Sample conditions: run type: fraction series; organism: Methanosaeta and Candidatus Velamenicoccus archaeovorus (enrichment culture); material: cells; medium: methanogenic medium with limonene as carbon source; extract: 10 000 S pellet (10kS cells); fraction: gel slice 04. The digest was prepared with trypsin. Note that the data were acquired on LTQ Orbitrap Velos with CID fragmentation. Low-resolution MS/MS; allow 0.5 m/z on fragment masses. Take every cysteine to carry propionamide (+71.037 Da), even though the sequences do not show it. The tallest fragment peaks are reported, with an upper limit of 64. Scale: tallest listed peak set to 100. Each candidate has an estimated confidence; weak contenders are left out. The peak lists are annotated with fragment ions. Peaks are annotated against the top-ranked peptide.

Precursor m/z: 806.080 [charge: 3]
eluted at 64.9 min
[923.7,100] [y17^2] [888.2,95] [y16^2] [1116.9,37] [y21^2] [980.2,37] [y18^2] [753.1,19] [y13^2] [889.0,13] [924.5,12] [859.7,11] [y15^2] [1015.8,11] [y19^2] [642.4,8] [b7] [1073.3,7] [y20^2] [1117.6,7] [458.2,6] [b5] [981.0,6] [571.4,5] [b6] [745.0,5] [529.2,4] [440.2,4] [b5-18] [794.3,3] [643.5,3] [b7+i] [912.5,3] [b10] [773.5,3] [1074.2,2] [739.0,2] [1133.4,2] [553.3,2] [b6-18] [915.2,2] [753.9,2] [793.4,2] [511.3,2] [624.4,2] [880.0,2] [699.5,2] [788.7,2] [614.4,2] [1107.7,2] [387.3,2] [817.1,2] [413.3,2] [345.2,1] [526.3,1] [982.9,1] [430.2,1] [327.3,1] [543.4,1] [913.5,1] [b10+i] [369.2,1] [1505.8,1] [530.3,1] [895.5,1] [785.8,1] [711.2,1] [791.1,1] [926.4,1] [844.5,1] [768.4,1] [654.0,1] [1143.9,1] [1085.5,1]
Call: AISDAIAGNVPEGFELKELEGEK 90%
Mods: none; Molecular formula: C106H170N26O38; Intensity explained: 77%; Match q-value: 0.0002; Precursor neutral mass: 2415.218 Da